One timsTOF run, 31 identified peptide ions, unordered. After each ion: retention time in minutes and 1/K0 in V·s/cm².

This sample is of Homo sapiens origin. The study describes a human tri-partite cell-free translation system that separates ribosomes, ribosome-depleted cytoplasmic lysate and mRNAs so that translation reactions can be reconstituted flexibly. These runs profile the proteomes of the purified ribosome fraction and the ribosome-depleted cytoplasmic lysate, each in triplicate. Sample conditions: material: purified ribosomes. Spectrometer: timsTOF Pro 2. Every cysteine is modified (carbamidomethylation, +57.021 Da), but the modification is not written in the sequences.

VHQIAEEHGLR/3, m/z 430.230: 15.1 min, 1/K0 0.765
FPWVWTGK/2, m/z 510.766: 83.7 min, 1/K0 0.811
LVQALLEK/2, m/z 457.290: 49.9 min, 1/K0 0.798
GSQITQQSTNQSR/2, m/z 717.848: 11.0 min, 1/K0 0.967
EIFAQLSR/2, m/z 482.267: 54.0 min, 1/K0 0.819
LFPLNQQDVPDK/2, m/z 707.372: 64.6 min, 1/K0 0.973
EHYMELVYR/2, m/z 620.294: 49.1 min, 1/K0 0.916
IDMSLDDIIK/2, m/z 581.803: 87.7 min, 1/K0 0.886
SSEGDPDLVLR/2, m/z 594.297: 48.4 min, 1/K0 0.896
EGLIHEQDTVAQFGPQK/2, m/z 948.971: 54.9 min, 1/K0 1.142
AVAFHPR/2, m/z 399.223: 16.1 min, 1/K0 0.750
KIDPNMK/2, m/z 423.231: 11.5 min, 1/K0 0.773
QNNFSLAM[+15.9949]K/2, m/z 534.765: 31.8 min, 1/K0 0.848
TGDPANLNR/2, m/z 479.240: 16.3 min, 1/K0 0.765
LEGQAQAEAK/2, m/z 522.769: 10.8 min, 1/K0 0.844
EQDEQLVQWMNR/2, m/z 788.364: 69.9 min, 1/K0 1.017
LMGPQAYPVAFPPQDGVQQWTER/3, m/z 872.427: 94.2 min, 1/K0 0.951
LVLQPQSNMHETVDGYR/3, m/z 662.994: 53.1 min, 1/K0 0.899
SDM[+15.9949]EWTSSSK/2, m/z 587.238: 16.9 min, 1/K0 0.859
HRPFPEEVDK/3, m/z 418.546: 19.7 min, 1/K0 0.721
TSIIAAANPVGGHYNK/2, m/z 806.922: 47.3 min, 1/K0 1.097
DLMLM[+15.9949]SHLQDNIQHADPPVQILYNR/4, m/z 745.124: 86.2 min, 1/K0 0.964
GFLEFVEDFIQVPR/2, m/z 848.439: 105.6 min, 1/K0 1.076
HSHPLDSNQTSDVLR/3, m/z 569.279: 25.2 min, 1/K0 0.825
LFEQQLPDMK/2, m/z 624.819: 63.9 min, 1/K0 0.923
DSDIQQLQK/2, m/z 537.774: 26.1 min, 1/K0 0.836
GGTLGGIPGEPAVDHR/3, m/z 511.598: 47.1 min, 1/K0 0.793
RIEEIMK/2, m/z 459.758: 23.7 min, 1/K0 0.839
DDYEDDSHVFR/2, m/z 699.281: 35.8 min, 1/K0 0.958
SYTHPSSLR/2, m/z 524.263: 14.8 min, 1/K0 0.843
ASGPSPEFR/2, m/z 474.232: 25.0 min, 1/K0 0.793